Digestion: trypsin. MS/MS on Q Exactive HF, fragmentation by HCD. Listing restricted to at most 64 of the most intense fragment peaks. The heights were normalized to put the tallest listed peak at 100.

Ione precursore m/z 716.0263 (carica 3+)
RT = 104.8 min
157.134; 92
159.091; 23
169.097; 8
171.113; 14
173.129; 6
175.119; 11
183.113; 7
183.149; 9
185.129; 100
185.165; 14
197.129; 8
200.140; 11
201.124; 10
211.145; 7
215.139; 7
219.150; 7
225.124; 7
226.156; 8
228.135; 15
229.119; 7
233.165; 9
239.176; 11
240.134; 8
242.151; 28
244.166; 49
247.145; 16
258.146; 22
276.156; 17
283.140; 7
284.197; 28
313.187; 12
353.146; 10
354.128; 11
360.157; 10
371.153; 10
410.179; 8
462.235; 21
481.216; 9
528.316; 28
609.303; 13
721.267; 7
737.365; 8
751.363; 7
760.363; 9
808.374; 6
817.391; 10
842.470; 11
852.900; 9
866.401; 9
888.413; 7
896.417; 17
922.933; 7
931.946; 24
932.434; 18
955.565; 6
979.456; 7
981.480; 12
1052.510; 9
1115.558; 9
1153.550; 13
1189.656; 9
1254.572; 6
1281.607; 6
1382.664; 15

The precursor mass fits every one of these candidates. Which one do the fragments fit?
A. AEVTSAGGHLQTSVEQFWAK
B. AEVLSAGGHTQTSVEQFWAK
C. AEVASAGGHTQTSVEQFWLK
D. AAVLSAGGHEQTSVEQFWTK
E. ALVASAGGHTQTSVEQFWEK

E
Totals of matched b and y ions: 3 for A, 2 for B, 0 for C, 6 for D and 17 for E.

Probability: 99%
Fragment annotation: 157.134 a2, 159.091 imm W, 171.113 int. VA, 185.129 b2, 201.124 int. VE-CO, 229.119 int. VE, 258.146 y2-H2O, 276.156 y2, 284.197 b3, 462.235 y3, 609.303 y4, 737.365 y5, 751.363 y12-H2O^2, 760.363 y12^2, 808.374 y14-H2O^2, 817.391 y14^2, 852.900 y15^2, 866.401 y6, 896.417 y16^2, 922.933 y17-H2O^2, 931.946 y17^2, 981.480 y18^2, 1052.510 y8, 1153.550 y9, 1281.607 y10, 1382.664 y11
Likely co-fragmented peptide: IQAYLNSLPANVK, charge 2, m/z 715.91; its peaks: 242.151 b2, 313.187 b3, 528.316 y5, 842.470 y8, 955.565 y9, 1189.656 y11